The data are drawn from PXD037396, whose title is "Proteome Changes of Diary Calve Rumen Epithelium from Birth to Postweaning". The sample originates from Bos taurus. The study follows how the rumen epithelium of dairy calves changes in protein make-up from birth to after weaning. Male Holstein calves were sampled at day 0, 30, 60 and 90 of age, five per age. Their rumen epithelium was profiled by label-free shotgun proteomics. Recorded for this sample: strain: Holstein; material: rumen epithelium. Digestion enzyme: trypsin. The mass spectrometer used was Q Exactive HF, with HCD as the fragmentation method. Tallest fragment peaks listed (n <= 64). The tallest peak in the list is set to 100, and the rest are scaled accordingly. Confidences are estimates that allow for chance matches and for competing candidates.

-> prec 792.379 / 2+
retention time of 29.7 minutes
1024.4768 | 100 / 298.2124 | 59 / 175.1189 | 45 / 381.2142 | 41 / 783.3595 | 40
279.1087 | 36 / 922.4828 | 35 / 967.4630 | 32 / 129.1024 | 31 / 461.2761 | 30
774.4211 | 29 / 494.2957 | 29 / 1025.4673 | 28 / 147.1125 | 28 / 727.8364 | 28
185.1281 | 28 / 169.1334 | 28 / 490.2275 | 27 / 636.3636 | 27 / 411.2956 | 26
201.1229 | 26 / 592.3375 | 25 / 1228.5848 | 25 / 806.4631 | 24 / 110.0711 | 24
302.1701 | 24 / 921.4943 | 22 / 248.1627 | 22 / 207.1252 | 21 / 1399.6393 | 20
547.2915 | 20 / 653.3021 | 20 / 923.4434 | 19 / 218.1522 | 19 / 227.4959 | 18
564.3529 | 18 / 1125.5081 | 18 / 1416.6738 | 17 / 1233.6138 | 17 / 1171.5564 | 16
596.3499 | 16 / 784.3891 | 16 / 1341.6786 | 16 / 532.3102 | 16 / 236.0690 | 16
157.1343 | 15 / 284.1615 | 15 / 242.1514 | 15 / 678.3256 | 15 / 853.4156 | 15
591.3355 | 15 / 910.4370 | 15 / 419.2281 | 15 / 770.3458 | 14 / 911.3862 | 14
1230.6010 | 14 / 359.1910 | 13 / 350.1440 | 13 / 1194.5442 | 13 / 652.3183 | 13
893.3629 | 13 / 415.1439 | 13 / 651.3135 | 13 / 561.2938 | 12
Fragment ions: y_12 = 1024.4768, y_1 = 175.1189, y_11 = 967.4630, b_2 = 185.1281, y_6 = 490.2275, y_14 = 1228.5848, y_17 = 1399.6393, y_7 = 653.3021, y_13 = 1171.5564, a_2 = 157.1343, b_3 = 242.1514, y_9 = 853.4156, y_10 = 910.4370
First choice: LAGGGGFGGGSLYGGGGSR
Estimated probability: 0.99
Monoisotopic mass: 1582.7488 Da | Protein: KRT15 protein (KRT15, Q17QL7) | Position in protein: 24-42 | Organism: Bos taurus | Neutral mass: 1582.743 Da | Stretches of unproven order: L1-A2, S11-L12, G14-S18